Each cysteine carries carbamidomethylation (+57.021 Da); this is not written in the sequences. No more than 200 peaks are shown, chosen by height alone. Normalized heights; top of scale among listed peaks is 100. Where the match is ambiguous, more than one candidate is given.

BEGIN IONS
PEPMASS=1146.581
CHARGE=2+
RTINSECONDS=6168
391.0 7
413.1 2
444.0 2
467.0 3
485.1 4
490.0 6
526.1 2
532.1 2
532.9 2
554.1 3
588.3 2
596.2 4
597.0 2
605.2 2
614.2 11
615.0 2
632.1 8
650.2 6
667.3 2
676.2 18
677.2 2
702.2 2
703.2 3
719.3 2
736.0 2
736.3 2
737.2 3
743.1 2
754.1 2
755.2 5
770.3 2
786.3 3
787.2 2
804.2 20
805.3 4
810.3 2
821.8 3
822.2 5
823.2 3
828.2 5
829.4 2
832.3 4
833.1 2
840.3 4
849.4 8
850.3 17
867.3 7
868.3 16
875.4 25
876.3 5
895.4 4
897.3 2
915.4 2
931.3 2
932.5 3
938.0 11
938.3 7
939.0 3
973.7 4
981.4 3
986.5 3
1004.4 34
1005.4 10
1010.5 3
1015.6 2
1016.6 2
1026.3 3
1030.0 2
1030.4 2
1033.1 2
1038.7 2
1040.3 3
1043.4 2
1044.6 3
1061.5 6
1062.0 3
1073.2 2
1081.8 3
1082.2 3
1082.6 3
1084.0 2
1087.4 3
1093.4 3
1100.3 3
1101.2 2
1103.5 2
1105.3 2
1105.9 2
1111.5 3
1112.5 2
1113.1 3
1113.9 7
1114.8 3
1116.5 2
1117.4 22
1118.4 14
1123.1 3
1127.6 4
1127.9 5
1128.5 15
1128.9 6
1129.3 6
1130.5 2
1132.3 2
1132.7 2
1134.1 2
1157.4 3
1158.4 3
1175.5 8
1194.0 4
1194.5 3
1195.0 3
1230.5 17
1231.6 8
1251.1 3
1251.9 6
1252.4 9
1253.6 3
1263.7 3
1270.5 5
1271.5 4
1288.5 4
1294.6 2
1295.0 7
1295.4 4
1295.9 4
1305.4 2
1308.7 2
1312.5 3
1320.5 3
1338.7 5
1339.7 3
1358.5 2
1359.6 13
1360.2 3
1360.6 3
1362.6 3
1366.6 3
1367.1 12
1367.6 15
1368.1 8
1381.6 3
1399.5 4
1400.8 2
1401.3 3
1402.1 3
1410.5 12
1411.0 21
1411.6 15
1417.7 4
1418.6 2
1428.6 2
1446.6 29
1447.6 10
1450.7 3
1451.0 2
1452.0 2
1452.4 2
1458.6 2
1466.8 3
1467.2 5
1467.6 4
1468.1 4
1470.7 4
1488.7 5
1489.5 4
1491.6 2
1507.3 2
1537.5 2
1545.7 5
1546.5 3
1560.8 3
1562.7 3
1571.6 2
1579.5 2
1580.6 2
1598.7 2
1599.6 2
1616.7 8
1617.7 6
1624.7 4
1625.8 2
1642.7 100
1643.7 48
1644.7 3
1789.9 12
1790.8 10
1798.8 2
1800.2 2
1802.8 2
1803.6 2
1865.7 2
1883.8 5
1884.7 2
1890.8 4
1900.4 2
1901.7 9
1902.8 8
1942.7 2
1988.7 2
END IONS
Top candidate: AVGSSTFPVSEIIEAQWVSER
Confidence: very high, 99%
Chemical formula: C102H158N26O34 | Bonds covered: 14 of 20 | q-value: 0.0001
Labelled peaks:
391.0 → y3
485.1 → b6-H2O
632.1 → b7-H2O
650.2 → b7
676.2 → y5
677.2 → y5+i
719.3 → a8
804.2 → y6
805.3 → y6+i
875.4 → y7
876.3 → y7+i
1004.4 → y8
1005.4 → y8+i
1117.4 → y9
1118.4 → y9+i
1175.5 → b12
1230.5 → y10
1231.6 → y10+i
1270.5 → b13-H2O
1271.5 → b13-H2O+i
1288.5 → b13
1359.6 → y11
1417.7 → b14
1418.6 → b14+i
1446.6 → y12
1447.6 → y12+i
1488.7 → b15
1489.5 → b15+i
1545.7 → y13
1598.7 → b16-H2O
1616.7 → b16
1617.7 → b16+i
1624.7 → y14-H2O
1642.7 → y14
1643.7 → y14+i
1789.9 → y15
1790.8 → y15+i
1802.8 → b17
1883.8 → b18-H2O
1890.8 → y16
1901.7 → b18
1902.8 → b18+i

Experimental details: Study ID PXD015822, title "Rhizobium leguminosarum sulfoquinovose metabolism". Species: Rhizobium cf. leguminosarum. Conditions of this sample: material: whole cell lysate; treatment: sulfoquinovose. Proteolytic enzyme: trypsin. Tandem mass spectra were obtained on LTQ Orbitrap Elite by means of CID fragmentation. Fragment m/z values are accurate only to about 0.5.